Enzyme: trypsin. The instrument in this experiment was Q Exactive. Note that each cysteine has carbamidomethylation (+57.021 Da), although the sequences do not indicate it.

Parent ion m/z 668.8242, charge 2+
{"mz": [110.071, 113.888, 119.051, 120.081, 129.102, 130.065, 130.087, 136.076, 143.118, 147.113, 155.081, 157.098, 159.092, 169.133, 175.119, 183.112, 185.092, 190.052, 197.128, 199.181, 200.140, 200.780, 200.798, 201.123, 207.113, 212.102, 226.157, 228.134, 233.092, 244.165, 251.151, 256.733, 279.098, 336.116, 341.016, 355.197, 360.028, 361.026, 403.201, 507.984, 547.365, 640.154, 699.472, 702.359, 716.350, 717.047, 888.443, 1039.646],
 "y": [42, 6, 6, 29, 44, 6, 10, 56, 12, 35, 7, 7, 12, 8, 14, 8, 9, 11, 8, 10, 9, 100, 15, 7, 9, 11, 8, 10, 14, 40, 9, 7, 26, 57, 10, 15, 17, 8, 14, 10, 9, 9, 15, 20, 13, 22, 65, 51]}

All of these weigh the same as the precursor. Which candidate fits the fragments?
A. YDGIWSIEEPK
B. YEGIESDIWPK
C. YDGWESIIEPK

Answer: A
The matched b and y ions number 6 for A, 2 for B and 4 for C.

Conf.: 99%
Interpreted peaks:
888.443	y7
336.116	b3
136.076	imm Y
129.102	y1-H2O
244.165	y2
147.113	y1
279.098	b2
702.359	y6
355.197	y3-H2O
159.092	imm W
130.087	y1-NH3
226.157	y2-H2O